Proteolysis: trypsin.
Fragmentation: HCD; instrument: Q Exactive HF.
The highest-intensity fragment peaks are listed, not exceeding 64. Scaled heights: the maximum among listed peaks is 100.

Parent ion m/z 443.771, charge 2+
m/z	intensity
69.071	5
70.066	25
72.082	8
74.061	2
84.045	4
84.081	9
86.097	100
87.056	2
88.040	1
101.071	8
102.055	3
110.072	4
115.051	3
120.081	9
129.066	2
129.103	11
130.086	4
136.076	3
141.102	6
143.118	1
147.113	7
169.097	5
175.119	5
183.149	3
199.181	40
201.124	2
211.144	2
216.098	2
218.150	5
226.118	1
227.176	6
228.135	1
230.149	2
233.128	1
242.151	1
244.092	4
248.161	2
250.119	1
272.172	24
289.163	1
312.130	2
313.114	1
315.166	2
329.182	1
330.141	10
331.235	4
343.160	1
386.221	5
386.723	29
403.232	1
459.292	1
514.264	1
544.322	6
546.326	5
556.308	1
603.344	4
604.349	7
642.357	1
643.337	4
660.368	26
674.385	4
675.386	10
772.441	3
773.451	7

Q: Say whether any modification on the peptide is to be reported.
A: None to report.

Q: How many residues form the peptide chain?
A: It contains 8 residues.

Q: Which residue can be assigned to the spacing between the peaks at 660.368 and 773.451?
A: Gap: 113.083 | Match: leucine or isoleucine (L/I) | Residue mass: 113.084

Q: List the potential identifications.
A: IINSQIAK, 99%

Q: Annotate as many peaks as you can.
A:
immonium Q-NH3 84.045
immonium K-NH3 84.081
immonium L/I 86.097
immonium N 87.056
immonium Q 101.071
y1-H2O 129.103
y1-NH3 130.086
y1 147.113
a2 199.181
y2-NH3 201.124
int. SQ 216.098
y2 218.150
b2 227.176
int. IN 228.135
y4^2 230.149
int. QI 242.151
int. NSQ-H2O 312.130
int. INS 315.166
int. SQI 329.182
int. NSQ 330.141
y3 331.235
y4 459.292
y5 546.326
b5 556.308
y6-H2O 642.357
y6-NH3 643.337
y6 660.368
y7 773.451
Probable second peptide in the scan: GGEVVGVGGR, 2+, precursor 443.74. Ions: b2 115.051, y1 175.119, b3 244.092, y3 289.163, b4 343.160, y6 544.322